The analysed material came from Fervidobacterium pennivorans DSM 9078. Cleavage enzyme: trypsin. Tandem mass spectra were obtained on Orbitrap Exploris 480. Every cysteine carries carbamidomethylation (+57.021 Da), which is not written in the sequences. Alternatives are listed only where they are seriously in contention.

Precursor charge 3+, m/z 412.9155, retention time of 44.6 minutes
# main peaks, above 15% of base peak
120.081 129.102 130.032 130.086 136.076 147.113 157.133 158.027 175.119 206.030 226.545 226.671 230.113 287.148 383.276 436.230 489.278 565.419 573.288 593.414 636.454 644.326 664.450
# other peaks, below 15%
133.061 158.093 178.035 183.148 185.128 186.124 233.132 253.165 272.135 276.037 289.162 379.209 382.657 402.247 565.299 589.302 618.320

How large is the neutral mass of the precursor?
1235.725 Da [(m/z − 1.00728) × 3].

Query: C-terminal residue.
Arginine (R)

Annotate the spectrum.
175.119 (y1 +R), 379.209 (y3 +FG), 436.230 (y4 +G), 573.288 (y5 +H), 287.148 (y5^2), 644.326 (y6 +A), 383.276 (b3 +IRL), 593.414 (b5 +PI), 664.450 (b6 +A), 158.093 (y1-NH3), 253.165 (b2-NH3), 565.419 (a5), 636.454 (a6), 157.133 (int. IA-CO), 185.128 (int. IA), 120.081 (imm(F))

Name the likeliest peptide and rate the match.
IRLPIAHGFGR
Probability: 99%

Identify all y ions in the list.
y1, y3, y4, y5 and y6.

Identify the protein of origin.
Phosphoribosylformylglycinamidine synthase subunit PurQ (purQ, H9UD58), residues 136 to 146.